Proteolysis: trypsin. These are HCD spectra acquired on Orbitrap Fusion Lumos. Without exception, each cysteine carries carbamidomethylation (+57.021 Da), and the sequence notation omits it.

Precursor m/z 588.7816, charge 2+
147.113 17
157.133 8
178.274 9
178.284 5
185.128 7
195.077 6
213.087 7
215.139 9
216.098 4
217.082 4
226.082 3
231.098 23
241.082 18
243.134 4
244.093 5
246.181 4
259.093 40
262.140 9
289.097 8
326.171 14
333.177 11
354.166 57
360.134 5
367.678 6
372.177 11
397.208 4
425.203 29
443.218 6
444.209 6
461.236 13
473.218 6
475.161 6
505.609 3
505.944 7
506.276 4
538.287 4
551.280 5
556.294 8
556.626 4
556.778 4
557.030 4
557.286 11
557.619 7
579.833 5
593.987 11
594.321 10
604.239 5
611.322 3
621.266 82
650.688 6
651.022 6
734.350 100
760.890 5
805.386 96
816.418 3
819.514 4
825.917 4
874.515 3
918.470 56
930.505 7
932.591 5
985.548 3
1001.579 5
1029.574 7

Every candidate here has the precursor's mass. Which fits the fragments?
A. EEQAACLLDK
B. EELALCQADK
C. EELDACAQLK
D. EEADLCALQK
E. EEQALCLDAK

B. The b and y ion matches total 4 for A, 13 for B, 5 for C, 3 for D and 4 for E.

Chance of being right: 99%
What each peak is: 147.113 = y1, 157.133 = int(LA-CO), 185.128 = int(LA), 215.139 = int(EL-CO), 231.098 = a2, 241.082 = b2-H2O, 243.134 = int(EL), 259.093 = b2, 262.140 = y2, 289.097 = int(CQ), 333.177 = y3, 354.166 = b3-H2O, 360.134 = int(CQA), 367.678 = y6²⁺, 372.177 = b3, 425.203 = b4-H2O, 443.218 = b4, 444.209 = y4-NH3, 461.236 = y4, 473.218 = int(ALCQ), 475.161 = int(CQAD), 538.287 = b5-H2O, 556.294 = b5, 604.239 = y5-NH3, 621.266 = y5, 734.350 = y6, 805.386 = y7, 918.470 = y8